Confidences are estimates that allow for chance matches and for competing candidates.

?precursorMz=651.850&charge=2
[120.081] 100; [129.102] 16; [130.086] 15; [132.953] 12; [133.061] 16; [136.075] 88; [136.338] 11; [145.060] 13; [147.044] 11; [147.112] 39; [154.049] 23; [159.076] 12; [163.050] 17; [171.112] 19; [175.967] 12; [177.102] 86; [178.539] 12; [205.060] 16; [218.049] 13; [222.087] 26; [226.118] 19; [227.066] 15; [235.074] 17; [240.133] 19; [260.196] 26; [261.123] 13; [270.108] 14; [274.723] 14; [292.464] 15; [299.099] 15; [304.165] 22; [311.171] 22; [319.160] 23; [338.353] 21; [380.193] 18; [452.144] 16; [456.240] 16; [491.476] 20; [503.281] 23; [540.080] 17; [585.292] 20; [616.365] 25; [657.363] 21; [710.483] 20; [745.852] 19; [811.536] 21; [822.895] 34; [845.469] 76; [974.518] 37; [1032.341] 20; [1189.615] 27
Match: IGSAESAALLADGK
Conf.: 98%
Competing matches: nothing close
Mods: none; Molecular formula: C55H95N15O21; Theoretical neutral mass: 1301.6827 Da; Share of listed intensity explained: 25%; Neutral mass: 1301.685 Da; Order taken from the database: I1-G2, S3-A4, S6-A8, L10-A11, D12-G13
Fragment matches:
129.102: y1-H2O+
130.086: y1-NH3+
147.112: y1+
171.112: b2+
240.133: b3-H2O+
311.171: b4-H2O+
319.160: y3+
503.281: y5+
616.365: y6+
845.469: y9+
974.518: y10+

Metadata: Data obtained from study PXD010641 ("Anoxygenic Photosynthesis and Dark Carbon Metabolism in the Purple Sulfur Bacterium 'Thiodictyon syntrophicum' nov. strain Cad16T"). Sampled organism(s): Candidatus Thiodictyon syntrophicum str. Cad16. Conditions of this sample: strain: Cad16T; genome: GCA_002813775.1; material: cells from in situ dialysis bag culture; medium: autotrophic Pfennig's medium II; setting: Lake Cadagno chemocline, in situ. Digestion of the proteins employed trypsin. Run on Q Exactive, fragmented with HCD.